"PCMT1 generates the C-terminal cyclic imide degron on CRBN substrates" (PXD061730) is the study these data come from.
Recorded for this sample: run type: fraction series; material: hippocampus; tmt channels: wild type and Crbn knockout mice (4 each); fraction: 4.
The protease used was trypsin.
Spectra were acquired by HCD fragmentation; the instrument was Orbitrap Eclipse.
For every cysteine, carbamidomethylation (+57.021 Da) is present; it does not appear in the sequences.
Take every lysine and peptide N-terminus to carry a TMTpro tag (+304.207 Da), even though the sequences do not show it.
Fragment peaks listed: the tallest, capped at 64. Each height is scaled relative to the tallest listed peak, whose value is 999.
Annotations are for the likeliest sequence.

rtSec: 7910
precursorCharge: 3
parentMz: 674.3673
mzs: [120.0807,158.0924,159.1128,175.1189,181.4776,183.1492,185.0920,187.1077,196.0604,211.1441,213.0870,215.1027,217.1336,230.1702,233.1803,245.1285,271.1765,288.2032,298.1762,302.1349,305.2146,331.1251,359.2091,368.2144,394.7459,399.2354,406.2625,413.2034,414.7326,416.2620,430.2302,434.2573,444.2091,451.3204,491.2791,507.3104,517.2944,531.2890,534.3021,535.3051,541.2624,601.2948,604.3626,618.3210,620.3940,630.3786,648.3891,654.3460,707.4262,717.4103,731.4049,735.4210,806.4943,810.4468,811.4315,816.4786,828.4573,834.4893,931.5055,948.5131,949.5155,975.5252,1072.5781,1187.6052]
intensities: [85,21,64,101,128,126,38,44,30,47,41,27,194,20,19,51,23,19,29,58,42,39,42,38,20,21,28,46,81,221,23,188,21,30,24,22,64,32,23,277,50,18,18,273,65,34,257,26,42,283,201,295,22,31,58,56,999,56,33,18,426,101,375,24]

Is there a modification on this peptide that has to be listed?
No, none to report.

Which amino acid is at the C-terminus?
Arginine [R].

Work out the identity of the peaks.
y_7 at 828.46, b_6 at 949.52, y_9 at 1072.58, b_4 at 735.42, b_4-H2O at 717.41, b_2 at 535.31, y_5 at 618.32, b_3 at 648.39, y_3 at 416.26, y_6 at 731.40, internal-PF-CO at 217.13, b_1 at 434.26, internal-PL-CO at 183.15, y_8 at 975.53, y_1 at 175.12, imm(F) at 120.08, y_7^2+ at 414.73, a_3 at 620.39, internal-SV-CO at 159.11, b_2-H2O at 517.29, internal-SVD at 302.13, y_7-NH3 at 811.43, b_5-H2O at 816.48, b_5 at 834.49, internal-PF at 245.13, internal-PLSDQ at 541.26, internal-PL at 211.14, internal-PLSD at 413.20, internal-SV at 187.11, intact tag at 305.21, a_4 at 707.43, internal-DP at 213.09, internal-SDQ at 331.13, internal-DP-CO at 185.09, b_3-H2O at 630.38, b_6-H2O at 931.51, y_4 at 531.29, y_7-H2O at 810.45, internal-PLS at 298.18, a_1 at 406.26, internal-VD at 215.10, internal-PLSDQI at 654.35, y_10 at 1187.61, y_2-NH3 at 271.18, a_2 at 507.31, a_5 at 806.49, y_1-NH3 at 158.09, y_3-NH3 at 399.24, internal-LSDQ at 444.21, y_2 at 288.20, y_5-NH3 at 601.29

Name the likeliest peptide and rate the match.
ETLSVDPFPLSDQIR (0.99)

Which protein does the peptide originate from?
Protein transport protein Sec16A (Sec16a, E9QAT4, Mus musculus), residues 489 to 503.

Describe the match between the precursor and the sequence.
A theoretical m/z of 674.3673 puts the error at 0.0 ppm.

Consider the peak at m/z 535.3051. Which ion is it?
The ion at m/z 535.3051 is b_2, corresponding to the first 2 residues (ET), charge 1+.

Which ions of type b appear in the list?
b1, b2, b3, b4, b5 and b6.